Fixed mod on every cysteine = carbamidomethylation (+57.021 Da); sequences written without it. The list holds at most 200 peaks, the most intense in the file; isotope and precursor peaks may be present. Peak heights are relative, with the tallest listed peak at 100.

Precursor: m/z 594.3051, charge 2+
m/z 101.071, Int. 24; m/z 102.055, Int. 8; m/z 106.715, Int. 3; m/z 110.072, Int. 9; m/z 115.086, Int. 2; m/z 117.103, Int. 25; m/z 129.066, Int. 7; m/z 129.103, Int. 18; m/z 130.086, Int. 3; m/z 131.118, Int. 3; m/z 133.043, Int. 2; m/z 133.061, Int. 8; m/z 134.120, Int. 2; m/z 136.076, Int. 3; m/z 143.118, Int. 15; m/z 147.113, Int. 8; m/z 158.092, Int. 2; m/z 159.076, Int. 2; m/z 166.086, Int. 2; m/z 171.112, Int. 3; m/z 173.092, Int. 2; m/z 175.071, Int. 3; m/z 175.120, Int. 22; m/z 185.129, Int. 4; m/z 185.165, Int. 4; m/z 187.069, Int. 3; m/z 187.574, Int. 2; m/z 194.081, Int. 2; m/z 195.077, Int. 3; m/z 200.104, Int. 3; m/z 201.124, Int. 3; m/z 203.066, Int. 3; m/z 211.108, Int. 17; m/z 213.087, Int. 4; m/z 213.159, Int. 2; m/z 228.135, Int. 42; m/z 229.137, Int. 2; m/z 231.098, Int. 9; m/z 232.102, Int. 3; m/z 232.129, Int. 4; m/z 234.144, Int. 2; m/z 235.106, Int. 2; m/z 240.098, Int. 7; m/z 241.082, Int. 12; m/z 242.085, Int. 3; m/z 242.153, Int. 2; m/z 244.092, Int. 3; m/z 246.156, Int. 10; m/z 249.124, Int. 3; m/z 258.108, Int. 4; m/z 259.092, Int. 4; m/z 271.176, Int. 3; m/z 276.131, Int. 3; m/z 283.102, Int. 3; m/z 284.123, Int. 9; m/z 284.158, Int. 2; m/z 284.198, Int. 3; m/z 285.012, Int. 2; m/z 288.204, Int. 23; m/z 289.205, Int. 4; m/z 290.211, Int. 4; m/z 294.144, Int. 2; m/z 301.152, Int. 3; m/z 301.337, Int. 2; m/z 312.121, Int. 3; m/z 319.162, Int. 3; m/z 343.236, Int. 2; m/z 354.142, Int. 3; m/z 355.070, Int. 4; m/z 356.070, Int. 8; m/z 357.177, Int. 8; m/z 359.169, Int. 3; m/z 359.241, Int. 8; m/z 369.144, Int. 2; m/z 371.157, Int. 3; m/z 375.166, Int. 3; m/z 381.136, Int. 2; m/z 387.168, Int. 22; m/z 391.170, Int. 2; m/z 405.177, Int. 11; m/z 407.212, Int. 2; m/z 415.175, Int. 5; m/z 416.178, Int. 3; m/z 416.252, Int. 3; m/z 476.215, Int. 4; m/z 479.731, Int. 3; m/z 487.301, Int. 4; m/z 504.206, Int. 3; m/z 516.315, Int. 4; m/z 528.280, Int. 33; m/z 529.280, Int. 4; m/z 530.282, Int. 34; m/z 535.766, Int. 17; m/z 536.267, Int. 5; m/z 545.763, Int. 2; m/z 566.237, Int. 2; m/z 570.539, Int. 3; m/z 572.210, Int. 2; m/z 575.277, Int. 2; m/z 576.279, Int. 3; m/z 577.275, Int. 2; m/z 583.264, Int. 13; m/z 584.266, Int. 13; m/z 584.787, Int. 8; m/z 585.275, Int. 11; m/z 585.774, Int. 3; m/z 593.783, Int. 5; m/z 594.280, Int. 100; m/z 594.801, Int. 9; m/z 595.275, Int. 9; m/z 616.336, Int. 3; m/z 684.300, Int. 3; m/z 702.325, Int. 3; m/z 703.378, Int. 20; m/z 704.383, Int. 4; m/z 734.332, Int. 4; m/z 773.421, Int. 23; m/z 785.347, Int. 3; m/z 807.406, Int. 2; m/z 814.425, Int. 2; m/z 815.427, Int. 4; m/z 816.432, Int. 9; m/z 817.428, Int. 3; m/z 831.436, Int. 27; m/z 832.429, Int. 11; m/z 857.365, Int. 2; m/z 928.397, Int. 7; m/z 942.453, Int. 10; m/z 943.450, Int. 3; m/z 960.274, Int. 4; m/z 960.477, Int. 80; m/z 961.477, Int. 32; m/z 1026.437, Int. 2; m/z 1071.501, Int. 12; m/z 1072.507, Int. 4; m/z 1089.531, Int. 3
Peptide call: VQEQSEQLAR - 99%
Formula: C48H82N16O19 | Calculated monoisotopic mass: 1186.5942 Da | Matched intensity: 34% | Cleavages seen: 8 of 9 | Neutral mass: 1186.596 Da
Fragment ions:
960.477  y_8
228.135  b_2
961.477  y_8 isotope
831.436  y_7
101.071  immonium Q
175.120  y_1
703.378  y_6
211.108  b_2-NH3
535.766  y_9-H2O^2+
1071.501  y_9-NH3
246.156  y_2
942.453  b_8
359.241  y_3
357.177  b_3
102.055  immonium E
536.267  y_9-H2O^2+ isotope
704.383  y_6 isotope
1072.507  y_9-NH3 isotope
487.301  y_4
616.336  y_5
943.450  b_8 isotope
229.137  b_2 isotope
407.212  y_7-H2O^2+
158.092  y_1-NH3

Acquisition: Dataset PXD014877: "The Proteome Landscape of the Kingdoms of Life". Enzyme: trypsin. Fragmentation was carried out by HCD, with Q Exactive as the instrument.